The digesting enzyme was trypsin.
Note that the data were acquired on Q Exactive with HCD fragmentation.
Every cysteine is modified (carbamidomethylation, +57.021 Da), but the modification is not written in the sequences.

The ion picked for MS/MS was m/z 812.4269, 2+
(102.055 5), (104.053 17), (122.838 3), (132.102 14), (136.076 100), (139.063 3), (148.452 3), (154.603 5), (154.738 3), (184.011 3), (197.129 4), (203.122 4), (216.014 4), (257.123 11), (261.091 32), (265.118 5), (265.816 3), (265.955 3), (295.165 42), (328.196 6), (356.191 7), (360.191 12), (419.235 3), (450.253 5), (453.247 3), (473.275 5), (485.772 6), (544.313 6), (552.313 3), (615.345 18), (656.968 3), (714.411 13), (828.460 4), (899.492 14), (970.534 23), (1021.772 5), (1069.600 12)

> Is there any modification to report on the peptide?
No.

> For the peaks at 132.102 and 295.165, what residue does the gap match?
The observed gap, 163.063, agrees with the residue mass of tyrosine (Y), 163.063.

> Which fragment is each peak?
132.102 y1, 295.165 y2, 356.191 b5, 453.247 b6, 552.313 b7, 828.460 b9, 899.492 b10, 970.534 b11, 1069.600 b12, 328.196 a5, 197.129 internal-PV, 257.123 internal-GAGA, 261.091 internal-ME, 360.191 internal-PVY, 473.275 internal-PVYL, 544.313 internal-PVYLA, 615.345 internal-PVYLAA, 102.055 imm(E), 104.053 imm(M), 136.076 imm(Y)

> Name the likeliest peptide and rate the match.
VGAGAPVYLAAVMEYL, near certain

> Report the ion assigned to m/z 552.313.
m/z 552.313 is b7: the first 7 residues (VGAGAPV), charge 1+.

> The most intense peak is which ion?
m/z 136.076 is due to imm(Y), that is, the immonium ion of tyrosine.

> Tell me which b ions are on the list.
b5, b6, b7, b9, b10, b11 and b12.